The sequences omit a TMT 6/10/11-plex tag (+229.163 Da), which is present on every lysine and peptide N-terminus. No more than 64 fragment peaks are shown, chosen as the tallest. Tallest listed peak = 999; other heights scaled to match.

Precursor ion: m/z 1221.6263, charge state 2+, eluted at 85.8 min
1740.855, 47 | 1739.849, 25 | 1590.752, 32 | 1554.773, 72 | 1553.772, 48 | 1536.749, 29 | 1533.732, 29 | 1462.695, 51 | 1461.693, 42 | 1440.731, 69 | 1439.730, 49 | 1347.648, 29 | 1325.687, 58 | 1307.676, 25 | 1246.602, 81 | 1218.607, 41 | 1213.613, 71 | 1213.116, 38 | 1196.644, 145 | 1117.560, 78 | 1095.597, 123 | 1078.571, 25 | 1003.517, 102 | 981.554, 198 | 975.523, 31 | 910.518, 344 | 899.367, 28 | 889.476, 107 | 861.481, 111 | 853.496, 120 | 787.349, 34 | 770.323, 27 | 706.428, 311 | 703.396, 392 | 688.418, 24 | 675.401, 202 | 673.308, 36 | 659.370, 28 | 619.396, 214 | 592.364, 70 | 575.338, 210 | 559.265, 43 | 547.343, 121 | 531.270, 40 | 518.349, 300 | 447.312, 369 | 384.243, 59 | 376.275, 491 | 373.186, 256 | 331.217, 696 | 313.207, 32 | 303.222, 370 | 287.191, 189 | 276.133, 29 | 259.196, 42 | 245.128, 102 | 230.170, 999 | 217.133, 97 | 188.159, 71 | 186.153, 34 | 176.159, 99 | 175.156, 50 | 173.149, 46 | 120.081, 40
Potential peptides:
1. TPFQWNNETNAGFSTAAK | 0.99
Mods: only the fixed ones; Chemical formula: C104[13C]8H166N26[15N]2O33; Bond coverage: 16 of 17
Fragment annotation:
1740.855, 47 = y_14 isotope | 1739.849, 25 = y_14 | 1590.752, 32 = ? | 1554.773, 72 = y_13 isotope | 1553.772, 48 = y_13 | 1536.749, 29 = y_13-NH3 | 1533.732, 29 = ? | 1462.695, 51 = b_10 isotope | 1461.693, 42 = b_10 | 1440.731, 69 = y_12 isotope | 1439.730, 49 = y_12 | 1347.648, 29 = b_9 | 1325.687, 58 = y_11 | 1307.676, 25 = y_11-H2O | 1246.602, 81 = b_8 | 1218.607, 41 = a_8 | 1213.613, 71 = p-NH3^2 isotope | 1213.116, 38 = p-NH3^2 | 1196.644, 145 = y_10 | 1117.560, 78 = b_7 | 1095.597, 123 = y_9 | 1078.571, 25 = y_9-NH3 | 1003.517, 102 = b_6 | 981.554, 198 = y_8 | 975.523, 31 = a_6 | 910.518, 344 = y_7 | 899.367, 28 = ? | 889.476, 107 = b_5 | 861.481, 111 = a_5 | 853.496, 120 = y_6 | 787.349, 34 = PFQWNN internal | 770.323, 27 = ? | 706.428, 311 = y_5 | 703.396, 392 = b_4 | 688.418, 24 = y_5-H2O | 675.401, 202 = a_4 | 673.308, 36 = PFQWN internal | 659.370, 28 = ? | 619.396, 214 = y_4 | 592.364, 70 = ? | 575.338, 210 = b_3 | 559.265, 43 = PFQW internal | 547.343, 121 = a_3 | 531.270, 40 = ? | 518.349, 300 = y_3 | 447.312, 369 = y_2 | 384.243, 59 = ? | 376.275, 491 = y_1 | 373.186, 256 = PFQ internal | 331.217, 696 = b_1 | 313.207, 32 = ? | 303.222, 370 = a_1 | 287.191, 189 = ? | 276.133, 29 = FQ internal | 259.196, 42 = ? | 245.128, 102 = PF internal | 230.170, 999 = tag ion | 217.133, 97 = PF-CO internal | 188.159, 71 = ? | 186.153, 34 = ? | 176.159, 99 = ? | 175.156, 50 = ? | 173.149, 46 = ? | 120.081, 40 = F immonium

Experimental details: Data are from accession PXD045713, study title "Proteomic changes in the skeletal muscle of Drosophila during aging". The sample under study is from Drosophila melanogaster. Conditions of this sample: run type: fraction series; strain: w1118; material: thorax (skeletal muscle), male; mixed conditions: age 1 week and 8 weeks; fraction: 2. Digested with trypsin. The peptide ions were fragmented by HCD; the mass spectrometer was Orbitrap Fusion.